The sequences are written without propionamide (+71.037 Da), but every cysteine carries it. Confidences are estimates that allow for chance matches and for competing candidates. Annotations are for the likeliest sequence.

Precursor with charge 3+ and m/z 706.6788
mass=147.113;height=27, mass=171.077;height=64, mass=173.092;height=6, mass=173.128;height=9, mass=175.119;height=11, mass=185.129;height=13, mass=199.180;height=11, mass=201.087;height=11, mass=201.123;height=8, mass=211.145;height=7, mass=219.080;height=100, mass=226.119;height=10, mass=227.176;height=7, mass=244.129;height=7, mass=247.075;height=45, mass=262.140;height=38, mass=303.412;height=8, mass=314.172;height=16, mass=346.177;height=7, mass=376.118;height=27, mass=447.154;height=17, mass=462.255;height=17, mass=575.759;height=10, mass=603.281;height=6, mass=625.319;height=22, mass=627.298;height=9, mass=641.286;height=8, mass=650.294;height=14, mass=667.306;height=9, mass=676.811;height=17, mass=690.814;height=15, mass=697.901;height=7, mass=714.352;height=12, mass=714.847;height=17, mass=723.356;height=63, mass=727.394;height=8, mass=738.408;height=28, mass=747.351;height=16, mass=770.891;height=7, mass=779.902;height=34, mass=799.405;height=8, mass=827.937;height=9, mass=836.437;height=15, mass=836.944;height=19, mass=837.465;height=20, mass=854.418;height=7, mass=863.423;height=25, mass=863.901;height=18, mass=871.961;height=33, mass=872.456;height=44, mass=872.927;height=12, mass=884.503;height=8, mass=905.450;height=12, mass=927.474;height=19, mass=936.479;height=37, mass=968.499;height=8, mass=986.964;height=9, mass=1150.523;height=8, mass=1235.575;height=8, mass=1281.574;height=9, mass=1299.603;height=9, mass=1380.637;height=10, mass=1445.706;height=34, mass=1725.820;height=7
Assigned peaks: none made
What it could be: none found
Precursor neutral mass: 2117.015 Da

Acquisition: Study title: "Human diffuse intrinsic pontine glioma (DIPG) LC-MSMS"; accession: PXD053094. Sample organism: Homo sapiens. Sample conditions: material: anti-Flag immunoprecipitate from whole-cell lysate; extract: Flag affinity pull-down, SDS-PAGE gel bands. The digestion used trypsin. Spectra were recorded on Q Exactive HF using HCD fragmentation.